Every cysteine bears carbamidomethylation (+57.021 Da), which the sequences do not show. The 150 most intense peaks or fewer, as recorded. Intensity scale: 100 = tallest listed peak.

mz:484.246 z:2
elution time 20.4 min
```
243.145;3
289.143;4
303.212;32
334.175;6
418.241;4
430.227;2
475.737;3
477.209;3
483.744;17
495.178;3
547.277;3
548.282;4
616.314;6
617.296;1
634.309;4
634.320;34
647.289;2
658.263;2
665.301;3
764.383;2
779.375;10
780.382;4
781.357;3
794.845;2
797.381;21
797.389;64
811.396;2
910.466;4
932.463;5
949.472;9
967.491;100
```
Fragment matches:
303.212: y2
418.241: y3
547.277: y4
634.320: y5
797.381: y6
910.466: y7
334.175: b3
616.314: y5-H2O
617.296: y5-NH3
779.375: y6-H2O
475.737: precursor-NH3++
780.382: y6-H2O 13C
Match: GLYSEDKR - 0.99
PTMs: none; Monoisotopic mass: 966.4771 Da; Explained intensity: 36%; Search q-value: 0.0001; Neutral mass: 966.477 Da; Order not fixed by the main ion series: K7-R8

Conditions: Species sampled: Xenopus laevis. Formaldehyde cross-linked nuclei, sonication, immunoprecipitation with anti-Plk1 or pre-immune serum on protein A Sepharose, short SDS-PAGE, in-gel trypsin digestion; nanoRSLC C18 75 cm, 180 min gradient, TripleTOF 4600, DDA top 20 CID. Digestion enzyme: trypsin. Measurements were performed with TripleTOF 4600 as the instrument.